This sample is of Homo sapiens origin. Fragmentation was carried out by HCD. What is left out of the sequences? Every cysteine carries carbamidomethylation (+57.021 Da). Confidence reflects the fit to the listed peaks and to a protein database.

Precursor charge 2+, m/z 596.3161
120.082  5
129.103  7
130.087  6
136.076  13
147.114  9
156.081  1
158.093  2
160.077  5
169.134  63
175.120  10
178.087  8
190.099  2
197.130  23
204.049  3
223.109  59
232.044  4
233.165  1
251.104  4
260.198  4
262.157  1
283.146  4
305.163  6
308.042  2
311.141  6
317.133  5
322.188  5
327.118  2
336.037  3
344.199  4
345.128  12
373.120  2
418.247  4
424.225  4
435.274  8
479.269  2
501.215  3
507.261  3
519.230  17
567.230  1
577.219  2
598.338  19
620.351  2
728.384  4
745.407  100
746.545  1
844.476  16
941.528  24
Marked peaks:
120.082,imm F
136.076,imm Y
158.093,y_1-17
169.134,internal PV-28
175.120,y_1
197.130,internal PV
223.109,a_2
251.104,b_2
283.146,internal FY-28
305.163,y_2-17
311.141,internal FY
322.188,y_2
344.199,internal PVF
418.247,y_3-17
424.225,internal FYL
435.274,y_3
507.261,internal YPVF
598.338,y_4
620.351,internal PVFYL
728.384,y_5-17
745.407,y_5
844.476,y_6
941.528,y_7
Proposed peptide: SYPVFYLFR
Assignment confidence: 99%
Alternatives: none found
Calculated mass: 1190.6124 Da
Mass error: +4.4 ppm
Protein: Endoplasmic reticulum resident protein 29 (ERP29, P30040)
Residues: 114-122
Species: Homo sapiens
Observed mass: 1190.618 Da